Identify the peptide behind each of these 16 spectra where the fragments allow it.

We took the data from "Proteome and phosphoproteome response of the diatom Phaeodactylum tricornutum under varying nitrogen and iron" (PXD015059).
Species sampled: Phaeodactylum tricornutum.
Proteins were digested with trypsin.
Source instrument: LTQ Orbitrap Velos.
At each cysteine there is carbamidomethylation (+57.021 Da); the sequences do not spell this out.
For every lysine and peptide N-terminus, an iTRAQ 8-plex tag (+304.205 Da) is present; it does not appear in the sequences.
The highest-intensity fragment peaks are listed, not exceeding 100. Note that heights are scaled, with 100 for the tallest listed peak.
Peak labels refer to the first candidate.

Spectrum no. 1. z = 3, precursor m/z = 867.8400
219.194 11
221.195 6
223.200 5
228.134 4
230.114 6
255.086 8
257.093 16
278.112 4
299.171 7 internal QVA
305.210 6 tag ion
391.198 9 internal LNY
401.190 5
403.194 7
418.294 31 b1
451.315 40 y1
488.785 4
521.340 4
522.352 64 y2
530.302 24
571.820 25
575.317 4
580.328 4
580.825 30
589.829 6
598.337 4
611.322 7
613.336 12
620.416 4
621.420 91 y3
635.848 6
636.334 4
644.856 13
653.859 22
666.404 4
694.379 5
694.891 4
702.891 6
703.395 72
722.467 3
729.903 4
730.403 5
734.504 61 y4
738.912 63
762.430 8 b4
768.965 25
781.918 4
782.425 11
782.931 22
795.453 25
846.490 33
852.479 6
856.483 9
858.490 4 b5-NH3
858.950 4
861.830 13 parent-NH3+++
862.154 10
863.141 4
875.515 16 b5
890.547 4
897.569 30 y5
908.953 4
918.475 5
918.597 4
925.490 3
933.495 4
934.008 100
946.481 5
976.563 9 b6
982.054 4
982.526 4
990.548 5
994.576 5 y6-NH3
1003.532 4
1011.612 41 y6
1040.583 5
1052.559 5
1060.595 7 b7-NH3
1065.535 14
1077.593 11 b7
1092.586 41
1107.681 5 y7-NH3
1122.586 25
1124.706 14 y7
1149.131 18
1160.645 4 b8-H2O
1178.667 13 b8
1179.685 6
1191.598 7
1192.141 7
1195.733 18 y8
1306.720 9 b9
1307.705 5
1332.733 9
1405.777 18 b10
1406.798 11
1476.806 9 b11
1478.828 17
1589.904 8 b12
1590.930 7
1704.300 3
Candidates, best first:
1. INTEITTTQVALNYIVAK selected as M+1 (0.99)
Formula: C103[13C]14H198N28[15N]2O35 | Calculated monoisotopic mass: 2599.5046 Da | Source protein: NADP-dependent oxidoreductase domain-containing protein (PTTT1_LOCUS48440, A0A8J9SI67) | Position in protein: 445-462 | Order not fixed by the main ion series: N2-E4

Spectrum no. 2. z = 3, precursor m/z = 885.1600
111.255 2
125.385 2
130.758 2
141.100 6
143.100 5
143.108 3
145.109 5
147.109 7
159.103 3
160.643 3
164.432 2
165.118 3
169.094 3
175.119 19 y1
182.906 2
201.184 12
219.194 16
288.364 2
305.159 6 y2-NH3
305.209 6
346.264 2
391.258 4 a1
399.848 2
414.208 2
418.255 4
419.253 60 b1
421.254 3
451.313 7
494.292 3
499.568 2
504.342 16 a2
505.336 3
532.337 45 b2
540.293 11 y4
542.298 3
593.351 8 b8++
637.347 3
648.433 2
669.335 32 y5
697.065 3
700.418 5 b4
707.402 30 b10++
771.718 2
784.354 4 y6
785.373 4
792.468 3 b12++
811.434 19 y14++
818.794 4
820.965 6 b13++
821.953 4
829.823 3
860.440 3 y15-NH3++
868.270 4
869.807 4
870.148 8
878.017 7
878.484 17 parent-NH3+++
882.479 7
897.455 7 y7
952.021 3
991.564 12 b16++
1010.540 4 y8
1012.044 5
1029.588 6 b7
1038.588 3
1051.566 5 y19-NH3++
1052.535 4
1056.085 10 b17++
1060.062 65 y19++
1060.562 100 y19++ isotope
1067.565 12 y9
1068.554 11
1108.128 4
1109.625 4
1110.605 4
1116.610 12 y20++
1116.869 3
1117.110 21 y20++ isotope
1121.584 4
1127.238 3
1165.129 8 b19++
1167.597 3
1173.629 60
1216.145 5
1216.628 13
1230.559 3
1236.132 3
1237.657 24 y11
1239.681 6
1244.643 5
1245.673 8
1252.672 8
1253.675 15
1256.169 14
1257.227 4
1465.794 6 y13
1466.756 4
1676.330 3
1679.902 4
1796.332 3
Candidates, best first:
1. NIPALTDRLDAVGLLDEFAFR selected as M+3 (0.99)
Formula: C113[13C]7H192N31[15N]O35 | Calculated monoisotopic mass: 2649.4433 Da | Source protein: ABC1 atypical kinase-like domain-containing protein (PHATR_46850, B5Y3Z3) | Position in protein: 276-296 | Order not fixed by the main ion series: P3-A4, L5-D7, L9-D10, A11-V12, F18-A19

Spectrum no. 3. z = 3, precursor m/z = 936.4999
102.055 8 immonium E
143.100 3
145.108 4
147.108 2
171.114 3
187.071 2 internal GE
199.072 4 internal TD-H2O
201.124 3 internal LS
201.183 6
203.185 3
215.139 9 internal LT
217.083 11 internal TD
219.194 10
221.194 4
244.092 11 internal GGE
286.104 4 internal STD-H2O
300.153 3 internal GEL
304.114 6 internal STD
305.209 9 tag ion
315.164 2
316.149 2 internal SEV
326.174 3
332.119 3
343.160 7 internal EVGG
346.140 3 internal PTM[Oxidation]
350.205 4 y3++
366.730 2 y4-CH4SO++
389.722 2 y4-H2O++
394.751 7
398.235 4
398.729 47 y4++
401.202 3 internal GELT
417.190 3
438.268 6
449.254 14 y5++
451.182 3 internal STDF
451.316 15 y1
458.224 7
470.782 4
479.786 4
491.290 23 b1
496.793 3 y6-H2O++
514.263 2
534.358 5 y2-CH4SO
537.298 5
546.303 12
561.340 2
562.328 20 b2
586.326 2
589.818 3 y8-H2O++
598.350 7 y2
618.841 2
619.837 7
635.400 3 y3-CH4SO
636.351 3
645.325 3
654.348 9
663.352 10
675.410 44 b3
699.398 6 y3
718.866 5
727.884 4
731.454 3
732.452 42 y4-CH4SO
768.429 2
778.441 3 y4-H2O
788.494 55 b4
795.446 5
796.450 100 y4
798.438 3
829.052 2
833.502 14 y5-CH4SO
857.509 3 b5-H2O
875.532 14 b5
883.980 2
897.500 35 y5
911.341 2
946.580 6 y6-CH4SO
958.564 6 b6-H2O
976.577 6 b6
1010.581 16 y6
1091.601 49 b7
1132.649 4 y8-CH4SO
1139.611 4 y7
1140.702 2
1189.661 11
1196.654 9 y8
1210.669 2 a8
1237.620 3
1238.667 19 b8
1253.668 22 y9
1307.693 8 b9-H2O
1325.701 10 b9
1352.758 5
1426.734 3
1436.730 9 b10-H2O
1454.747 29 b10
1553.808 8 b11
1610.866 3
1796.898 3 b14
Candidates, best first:
1. WALLSTDFSEVGGELTPTM[Oxidation]K selected as M+1 (0.99)
Formula: C112[13C]14H200N28[15N]2O39S | Calculated monoisotopic mass: 2805.4720 Da | Source protein: Long-chain acyl-CoA synthetase 4 (U5TS58) | Position in protein: 625-644 | Order not fixed by the main ion series: none

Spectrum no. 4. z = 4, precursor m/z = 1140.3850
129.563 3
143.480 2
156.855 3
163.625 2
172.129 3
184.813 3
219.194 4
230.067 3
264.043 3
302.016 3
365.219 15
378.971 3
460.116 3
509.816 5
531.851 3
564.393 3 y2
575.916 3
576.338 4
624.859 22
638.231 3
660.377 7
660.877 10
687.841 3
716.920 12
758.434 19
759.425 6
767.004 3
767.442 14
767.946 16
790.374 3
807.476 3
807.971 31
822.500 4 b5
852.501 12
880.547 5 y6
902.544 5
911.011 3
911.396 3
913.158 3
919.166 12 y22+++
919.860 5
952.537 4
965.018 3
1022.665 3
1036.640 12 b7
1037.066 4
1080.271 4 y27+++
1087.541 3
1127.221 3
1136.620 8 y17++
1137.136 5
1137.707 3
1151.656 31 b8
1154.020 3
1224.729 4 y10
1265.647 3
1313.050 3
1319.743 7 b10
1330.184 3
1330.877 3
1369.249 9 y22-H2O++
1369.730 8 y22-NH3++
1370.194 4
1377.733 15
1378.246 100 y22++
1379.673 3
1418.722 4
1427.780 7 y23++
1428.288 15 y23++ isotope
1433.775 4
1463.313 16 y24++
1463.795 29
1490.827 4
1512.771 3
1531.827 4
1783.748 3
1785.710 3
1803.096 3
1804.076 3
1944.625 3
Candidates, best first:
1. SFAVLTLDPALTVAVPEGTVISGKNEDGSTVSGTALK selected as M+1 (0.60)
2. SFAVLTLDPALTVAVPEGTVISGKN[Deamidated]EDGSTVSGTALK (0.25)
3. another sequence or form (0.15)
A deamidated peptide is hard to tell from a heavier isotope of the unmodified one.
Source protein: Uncharacterized protein (PTTT1_LOCUS39312, A0A8J9TIT4) | Position in protein: 37-73

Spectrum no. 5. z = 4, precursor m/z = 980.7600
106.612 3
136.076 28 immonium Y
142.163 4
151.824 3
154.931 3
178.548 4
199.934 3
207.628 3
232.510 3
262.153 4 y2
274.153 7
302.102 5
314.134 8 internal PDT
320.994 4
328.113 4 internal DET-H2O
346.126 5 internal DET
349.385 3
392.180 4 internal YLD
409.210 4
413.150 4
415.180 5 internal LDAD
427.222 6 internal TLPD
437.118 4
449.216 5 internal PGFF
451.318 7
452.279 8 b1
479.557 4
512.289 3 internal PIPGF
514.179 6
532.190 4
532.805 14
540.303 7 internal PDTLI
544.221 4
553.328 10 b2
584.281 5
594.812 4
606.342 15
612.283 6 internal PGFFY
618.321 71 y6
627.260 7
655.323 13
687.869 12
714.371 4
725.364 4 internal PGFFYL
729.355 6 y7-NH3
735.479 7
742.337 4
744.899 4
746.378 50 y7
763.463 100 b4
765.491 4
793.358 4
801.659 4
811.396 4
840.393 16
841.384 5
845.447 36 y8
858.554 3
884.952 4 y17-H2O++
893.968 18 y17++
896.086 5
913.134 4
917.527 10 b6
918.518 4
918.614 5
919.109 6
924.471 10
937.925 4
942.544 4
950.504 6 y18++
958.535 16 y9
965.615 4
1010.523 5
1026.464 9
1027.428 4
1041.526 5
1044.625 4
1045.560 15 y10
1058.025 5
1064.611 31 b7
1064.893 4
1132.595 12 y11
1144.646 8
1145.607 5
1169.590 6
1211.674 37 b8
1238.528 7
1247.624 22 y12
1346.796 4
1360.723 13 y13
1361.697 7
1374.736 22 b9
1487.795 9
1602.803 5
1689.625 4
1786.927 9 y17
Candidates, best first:
1. FTPIPGFFYLDADETLPDTLIDSSLVQPTGTSR selected as M+2 (0.99)
Formula: C172[13C]7H273N40[15N]O57 | Calculated monoisotopic mass: 3916.9929 Da | Source protein: E1 ubiquitin-activating enzyme (hUba1, B7G3Z1) | Position in protein: 400-432 | Order not fixed by the main ion series: P3-I4, P5-G6, L10-T15, P17-L20, P28-T31, S32-R33

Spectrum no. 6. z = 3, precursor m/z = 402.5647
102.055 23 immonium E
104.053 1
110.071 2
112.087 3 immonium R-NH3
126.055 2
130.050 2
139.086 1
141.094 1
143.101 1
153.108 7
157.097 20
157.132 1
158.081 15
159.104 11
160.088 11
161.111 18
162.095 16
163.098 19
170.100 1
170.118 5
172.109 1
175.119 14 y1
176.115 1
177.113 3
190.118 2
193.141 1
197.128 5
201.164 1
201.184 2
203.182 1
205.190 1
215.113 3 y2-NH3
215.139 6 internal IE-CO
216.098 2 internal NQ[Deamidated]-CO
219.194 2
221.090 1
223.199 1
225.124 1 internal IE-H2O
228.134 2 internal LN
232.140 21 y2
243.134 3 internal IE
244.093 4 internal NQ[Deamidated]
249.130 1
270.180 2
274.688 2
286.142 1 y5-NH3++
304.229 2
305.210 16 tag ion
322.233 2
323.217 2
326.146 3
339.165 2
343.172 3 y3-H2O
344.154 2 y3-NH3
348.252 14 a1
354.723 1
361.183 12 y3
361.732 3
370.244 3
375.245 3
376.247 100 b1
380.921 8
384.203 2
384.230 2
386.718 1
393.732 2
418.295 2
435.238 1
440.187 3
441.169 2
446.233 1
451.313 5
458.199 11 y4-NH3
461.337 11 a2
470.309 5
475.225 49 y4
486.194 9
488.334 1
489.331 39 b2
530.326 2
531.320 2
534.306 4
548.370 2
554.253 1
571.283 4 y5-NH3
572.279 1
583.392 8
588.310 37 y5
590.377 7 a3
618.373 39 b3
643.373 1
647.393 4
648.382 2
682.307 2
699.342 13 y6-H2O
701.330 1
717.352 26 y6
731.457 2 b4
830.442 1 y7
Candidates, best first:
1. AIELNQ[Deamidated]GR (0.99)
Formula: C44[13C]7H88N15[15N]O17 | Calculated monoisotopic mass: 1204.6719 Da | Order not fixed by the main ion series: none

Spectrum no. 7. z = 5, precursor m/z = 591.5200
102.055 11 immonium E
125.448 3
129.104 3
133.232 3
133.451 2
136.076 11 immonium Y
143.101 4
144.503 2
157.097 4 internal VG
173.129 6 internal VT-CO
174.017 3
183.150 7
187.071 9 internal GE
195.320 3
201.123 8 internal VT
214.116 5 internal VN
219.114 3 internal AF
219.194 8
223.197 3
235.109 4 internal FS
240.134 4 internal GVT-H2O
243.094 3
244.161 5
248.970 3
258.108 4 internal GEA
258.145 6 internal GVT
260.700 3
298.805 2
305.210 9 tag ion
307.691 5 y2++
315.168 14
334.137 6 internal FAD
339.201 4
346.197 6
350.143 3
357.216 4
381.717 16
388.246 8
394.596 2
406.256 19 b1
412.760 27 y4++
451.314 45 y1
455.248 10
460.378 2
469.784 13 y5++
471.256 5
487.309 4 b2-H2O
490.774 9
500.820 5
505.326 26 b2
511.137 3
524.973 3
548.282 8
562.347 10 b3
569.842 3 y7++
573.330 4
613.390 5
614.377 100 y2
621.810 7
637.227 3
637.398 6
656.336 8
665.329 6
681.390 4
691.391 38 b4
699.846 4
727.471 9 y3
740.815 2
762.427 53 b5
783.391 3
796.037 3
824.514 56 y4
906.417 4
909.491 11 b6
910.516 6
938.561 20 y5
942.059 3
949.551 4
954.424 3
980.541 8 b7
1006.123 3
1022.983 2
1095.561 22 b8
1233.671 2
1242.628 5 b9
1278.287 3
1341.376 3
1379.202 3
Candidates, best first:
1. TVGEAFADFSSELGVTVNPLYK selected as M+1 (0.99)
Formula: C121[13C]14H210N30[15N]2O41 | Calculated monoisotopic mass: 2951.5742 Da | Source protein: Uncharacterized protein (PHATRDRAFT_37959, B7G4J1) | Position in protein: 67-88 | Order not fixed by the main ion series: S10-V15, T16-V17

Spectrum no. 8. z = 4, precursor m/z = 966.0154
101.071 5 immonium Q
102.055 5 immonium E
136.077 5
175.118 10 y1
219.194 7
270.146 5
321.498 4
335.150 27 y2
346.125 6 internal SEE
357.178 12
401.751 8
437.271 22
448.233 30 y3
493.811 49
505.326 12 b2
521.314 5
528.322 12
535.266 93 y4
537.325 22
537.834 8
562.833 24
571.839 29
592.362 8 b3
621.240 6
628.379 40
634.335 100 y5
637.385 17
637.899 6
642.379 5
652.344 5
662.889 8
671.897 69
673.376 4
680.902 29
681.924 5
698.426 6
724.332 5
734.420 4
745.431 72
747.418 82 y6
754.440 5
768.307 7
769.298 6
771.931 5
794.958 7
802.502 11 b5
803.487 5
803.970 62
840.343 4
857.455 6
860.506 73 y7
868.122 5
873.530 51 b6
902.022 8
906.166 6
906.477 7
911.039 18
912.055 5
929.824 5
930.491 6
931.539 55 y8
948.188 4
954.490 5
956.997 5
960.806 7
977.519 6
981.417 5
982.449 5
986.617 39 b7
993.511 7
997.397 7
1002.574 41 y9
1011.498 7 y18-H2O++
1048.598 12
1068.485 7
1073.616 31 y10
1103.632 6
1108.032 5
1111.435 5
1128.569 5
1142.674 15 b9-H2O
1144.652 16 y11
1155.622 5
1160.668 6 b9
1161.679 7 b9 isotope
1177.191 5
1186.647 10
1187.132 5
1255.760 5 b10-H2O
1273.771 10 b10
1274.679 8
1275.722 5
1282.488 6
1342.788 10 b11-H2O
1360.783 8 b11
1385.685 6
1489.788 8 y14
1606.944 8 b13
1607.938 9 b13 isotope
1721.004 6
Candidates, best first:
1. TVSPLAISSLSFVLTQFQM[Oxidation]SEEAAAALLVSLCR selected as M+1 (0.80)
2. TVSPLAISSLSFVLTQFQ[Deamidated]M[Oxidation]SEEAAAALLVSLCR (0.15)
A deamidated peptide is hard to tell from a heavier isotope of the unmodified one.
Source protein: Uncharacterized protein (PTTT1_LOCUS32942, A0A8J9T9E1) | Position in protein: 256-288

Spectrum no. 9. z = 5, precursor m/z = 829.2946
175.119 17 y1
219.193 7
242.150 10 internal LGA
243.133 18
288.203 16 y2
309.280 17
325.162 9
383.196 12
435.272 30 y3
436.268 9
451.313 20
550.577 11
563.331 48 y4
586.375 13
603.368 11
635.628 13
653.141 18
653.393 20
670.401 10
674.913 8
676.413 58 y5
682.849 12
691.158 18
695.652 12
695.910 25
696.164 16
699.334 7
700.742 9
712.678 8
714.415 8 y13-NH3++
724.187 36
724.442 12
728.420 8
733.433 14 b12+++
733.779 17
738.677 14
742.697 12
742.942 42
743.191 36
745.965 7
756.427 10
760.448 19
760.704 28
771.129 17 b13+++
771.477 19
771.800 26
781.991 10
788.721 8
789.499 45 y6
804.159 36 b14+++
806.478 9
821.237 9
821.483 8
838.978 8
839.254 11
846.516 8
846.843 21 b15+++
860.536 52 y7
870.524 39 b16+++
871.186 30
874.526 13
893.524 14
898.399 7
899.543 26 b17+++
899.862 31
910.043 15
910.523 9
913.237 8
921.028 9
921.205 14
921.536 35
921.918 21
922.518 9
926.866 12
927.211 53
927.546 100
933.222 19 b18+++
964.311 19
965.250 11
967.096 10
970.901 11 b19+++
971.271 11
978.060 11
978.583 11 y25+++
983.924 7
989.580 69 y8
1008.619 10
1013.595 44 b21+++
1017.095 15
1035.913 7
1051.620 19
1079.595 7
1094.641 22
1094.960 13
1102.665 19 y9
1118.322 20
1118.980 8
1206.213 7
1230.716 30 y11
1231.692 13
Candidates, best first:
1. LEDKLSTDKVGVLVQASTLGALEALLQFLR selected as M+2 (0.90)
2. LEDKLSTDKVGVLVQ[Deamidated]ASTLGALEALLQFLR selected as M+1 (0.05)
A deamidated peptide is hard to tell from a heavier isotope of the unmodified one.
Formula: C166[13C]21H319N46[15N]3O54 | Calculated monoisotopic mass: 4139.4338 Da | Source protein: Eukaryotic translation initiation factor 5B (PTTT1_LOCUS49502, A0A8J9SIJ2) | Position in protein: 346-375 | Order not fixed by the main ion series: L1-L5, S6-V12, G20-A21

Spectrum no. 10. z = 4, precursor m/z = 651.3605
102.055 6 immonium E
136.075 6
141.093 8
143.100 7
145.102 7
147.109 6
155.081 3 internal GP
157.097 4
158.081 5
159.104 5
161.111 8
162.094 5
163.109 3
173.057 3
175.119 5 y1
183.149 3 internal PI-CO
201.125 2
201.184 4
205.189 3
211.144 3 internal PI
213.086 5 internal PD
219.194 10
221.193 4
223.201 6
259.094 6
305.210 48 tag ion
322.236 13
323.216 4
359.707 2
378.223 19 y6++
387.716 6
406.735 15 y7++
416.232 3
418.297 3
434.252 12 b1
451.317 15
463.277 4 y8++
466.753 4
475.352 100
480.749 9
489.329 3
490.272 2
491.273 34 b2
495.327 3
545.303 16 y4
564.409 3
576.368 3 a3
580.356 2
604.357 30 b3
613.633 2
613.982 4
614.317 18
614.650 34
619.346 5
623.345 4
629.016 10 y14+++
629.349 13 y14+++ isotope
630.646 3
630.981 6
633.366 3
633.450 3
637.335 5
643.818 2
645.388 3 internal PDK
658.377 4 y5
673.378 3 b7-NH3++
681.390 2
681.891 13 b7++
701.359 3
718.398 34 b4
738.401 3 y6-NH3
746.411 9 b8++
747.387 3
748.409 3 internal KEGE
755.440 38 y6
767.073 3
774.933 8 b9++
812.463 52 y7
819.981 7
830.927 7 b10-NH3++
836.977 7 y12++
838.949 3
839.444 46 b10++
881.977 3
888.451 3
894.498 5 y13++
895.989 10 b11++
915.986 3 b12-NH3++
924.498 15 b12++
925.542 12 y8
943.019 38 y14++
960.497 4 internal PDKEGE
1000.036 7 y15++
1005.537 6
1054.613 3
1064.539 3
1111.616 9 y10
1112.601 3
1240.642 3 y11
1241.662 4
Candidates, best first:
1. EGINPDKEGEIGPIQ[Deamidated]QIR (0.50)
2. EGINPDKEGEIGPIQQ[Deamidated]IR (0.45)
The doubt is over which residue is modified.
Source protein: Aconitate hydratase B (PHATRDRAFT_26290, B7FUR4) | Position in protein: 313-330

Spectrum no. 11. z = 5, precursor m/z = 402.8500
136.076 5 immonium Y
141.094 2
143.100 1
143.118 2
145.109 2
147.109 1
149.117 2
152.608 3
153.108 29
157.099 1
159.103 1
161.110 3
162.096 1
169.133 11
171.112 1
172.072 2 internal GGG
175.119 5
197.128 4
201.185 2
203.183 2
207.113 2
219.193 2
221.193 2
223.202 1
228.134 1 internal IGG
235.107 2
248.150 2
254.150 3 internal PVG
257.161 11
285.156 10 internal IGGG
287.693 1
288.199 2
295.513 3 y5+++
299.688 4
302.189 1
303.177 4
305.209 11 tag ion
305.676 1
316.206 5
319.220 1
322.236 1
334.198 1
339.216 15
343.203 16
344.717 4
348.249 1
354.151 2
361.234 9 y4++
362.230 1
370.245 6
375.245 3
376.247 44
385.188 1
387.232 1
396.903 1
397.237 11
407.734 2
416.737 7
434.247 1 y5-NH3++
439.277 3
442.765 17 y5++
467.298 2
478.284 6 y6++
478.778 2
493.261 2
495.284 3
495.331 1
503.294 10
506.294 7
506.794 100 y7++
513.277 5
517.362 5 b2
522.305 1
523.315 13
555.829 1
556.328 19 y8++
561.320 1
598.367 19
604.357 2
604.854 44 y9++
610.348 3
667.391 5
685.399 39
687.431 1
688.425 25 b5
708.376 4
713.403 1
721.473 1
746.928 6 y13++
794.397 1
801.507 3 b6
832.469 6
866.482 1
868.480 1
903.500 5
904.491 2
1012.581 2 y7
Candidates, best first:
1. VIGGGLPVGAYGGRK selected as M+1 (0.99)
Formula: C77[13C]14H153N25[15N]2O23 | Calculated monoisotopic mass: 2008.2043 Da | Source protein: glutamate-1-semialdehyde 2,1-aminomutase (PTTT1_LOCUS9835, A0A8J9S1V9) | Position in protein: 253-267 | Order not fixed by the main ion series: V1-I2, G12-K15

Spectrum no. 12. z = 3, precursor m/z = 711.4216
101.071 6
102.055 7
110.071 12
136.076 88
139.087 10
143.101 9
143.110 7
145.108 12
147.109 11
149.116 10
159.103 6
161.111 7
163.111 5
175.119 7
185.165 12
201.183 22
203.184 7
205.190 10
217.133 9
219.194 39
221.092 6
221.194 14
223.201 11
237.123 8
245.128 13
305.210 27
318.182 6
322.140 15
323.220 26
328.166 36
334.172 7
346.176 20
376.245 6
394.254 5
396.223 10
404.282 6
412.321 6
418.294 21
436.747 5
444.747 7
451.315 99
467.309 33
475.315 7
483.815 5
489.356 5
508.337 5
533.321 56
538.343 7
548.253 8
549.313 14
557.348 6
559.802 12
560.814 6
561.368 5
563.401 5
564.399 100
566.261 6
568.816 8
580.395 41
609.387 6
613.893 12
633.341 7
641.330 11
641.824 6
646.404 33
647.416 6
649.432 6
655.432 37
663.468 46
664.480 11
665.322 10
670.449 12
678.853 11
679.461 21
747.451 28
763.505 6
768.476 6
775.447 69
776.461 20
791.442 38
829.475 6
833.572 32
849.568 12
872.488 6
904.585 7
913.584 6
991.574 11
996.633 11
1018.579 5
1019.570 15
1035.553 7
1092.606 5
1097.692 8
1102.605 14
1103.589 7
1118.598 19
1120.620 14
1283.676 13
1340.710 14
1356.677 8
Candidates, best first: none found

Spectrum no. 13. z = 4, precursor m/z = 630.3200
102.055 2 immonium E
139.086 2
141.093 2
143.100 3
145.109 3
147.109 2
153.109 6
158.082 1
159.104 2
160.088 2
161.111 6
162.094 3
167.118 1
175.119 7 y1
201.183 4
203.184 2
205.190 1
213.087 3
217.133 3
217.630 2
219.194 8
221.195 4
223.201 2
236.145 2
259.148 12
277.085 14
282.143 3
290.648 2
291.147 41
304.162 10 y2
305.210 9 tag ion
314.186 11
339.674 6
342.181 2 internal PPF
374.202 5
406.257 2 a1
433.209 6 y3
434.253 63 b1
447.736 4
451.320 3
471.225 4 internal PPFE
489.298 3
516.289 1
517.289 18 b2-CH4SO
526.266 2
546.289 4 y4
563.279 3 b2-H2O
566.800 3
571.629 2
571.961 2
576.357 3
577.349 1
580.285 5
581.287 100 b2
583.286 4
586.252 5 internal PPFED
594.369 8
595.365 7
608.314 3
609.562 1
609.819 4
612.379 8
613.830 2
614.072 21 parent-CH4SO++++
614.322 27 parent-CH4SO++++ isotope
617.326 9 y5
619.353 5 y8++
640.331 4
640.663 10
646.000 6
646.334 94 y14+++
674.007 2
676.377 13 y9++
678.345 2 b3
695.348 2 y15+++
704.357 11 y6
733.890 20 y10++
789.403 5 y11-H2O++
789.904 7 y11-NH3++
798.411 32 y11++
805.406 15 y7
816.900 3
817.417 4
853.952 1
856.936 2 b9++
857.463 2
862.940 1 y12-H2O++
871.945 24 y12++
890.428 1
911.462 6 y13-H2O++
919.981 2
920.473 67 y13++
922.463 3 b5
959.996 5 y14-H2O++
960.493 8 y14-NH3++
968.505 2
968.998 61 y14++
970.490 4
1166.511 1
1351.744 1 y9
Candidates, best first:
1. EM[Oxidation]PPFEDNKTSALEER selected as M+1 (0.99)
Formula: C94[13C]14H173N27[15N]2O37S | Calculated monoisotopic mass: 2516.2678 Da | Source protein: AP-2 complex subunit alpha (AP1alpha, B7FY75) | Position in protein: 657-672 | Order not fixed by the main ion series: none

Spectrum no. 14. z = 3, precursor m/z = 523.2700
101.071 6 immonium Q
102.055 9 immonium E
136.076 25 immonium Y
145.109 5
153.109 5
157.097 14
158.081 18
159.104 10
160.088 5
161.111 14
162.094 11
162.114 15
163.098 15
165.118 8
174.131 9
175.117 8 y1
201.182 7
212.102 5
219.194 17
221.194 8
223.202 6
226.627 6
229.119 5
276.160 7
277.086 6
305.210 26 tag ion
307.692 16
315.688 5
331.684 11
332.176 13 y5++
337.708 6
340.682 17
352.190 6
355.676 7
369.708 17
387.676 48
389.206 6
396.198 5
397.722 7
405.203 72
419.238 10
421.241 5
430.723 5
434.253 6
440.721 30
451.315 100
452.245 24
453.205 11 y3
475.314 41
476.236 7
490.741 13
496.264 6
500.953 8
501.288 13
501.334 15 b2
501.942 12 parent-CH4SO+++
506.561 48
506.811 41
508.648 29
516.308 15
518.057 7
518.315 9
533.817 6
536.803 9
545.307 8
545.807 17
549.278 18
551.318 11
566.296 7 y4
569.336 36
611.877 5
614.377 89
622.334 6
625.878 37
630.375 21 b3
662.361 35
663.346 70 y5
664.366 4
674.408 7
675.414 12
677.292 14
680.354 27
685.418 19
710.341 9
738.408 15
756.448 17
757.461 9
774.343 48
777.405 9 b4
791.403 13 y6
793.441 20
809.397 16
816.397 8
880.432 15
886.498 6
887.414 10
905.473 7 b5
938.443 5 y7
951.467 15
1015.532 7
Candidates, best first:
1. PVEM[Oxidation]QPIYDR (0.75)
2. another sequence or form (0.25)

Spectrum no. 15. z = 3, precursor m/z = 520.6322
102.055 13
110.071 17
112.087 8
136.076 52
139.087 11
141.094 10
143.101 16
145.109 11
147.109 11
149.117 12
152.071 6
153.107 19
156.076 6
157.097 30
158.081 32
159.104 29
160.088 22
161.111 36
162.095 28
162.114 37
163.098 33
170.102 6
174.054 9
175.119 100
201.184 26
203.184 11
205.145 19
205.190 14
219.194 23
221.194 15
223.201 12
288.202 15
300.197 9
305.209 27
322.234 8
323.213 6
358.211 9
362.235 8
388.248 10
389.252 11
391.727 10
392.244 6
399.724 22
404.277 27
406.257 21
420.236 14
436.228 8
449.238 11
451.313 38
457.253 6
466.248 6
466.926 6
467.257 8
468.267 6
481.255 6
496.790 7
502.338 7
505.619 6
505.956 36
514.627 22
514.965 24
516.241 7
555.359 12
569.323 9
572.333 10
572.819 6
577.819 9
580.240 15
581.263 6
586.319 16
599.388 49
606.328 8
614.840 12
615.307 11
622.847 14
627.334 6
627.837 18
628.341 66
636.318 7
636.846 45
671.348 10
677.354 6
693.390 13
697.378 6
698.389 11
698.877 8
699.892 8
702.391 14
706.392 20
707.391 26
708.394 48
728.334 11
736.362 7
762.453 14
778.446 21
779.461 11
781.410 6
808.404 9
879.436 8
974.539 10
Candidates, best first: no reliable match

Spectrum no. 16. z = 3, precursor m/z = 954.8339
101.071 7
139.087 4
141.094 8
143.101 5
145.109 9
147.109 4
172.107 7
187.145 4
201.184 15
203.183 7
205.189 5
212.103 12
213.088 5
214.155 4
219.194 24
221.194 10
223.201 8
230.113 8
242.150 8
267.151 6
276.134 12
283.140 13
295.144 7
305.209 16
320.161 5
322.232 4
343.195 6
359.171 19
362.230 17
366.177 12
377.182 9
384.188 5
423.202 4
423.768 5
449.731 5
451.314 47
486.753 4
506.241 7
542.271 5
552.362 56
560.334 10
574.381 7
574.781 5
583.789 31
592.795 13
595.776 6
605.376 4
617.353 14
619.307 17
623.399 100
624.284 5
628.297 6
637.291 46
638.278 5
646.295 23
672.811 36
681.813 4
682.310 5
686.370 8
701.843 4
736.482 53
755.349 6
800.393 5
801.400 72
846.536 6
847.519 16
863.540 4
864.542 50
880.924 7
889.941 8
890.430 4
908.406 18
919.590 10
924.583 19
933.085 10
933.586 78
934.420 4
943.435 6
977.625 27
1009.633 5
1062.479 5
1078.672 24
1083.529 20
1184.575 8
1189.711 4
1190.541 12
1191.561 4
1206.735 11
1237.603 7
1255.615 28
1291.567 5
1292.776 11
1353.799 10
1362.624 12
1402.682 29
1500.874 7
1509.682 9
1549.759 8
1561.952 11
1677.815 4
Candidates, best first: none found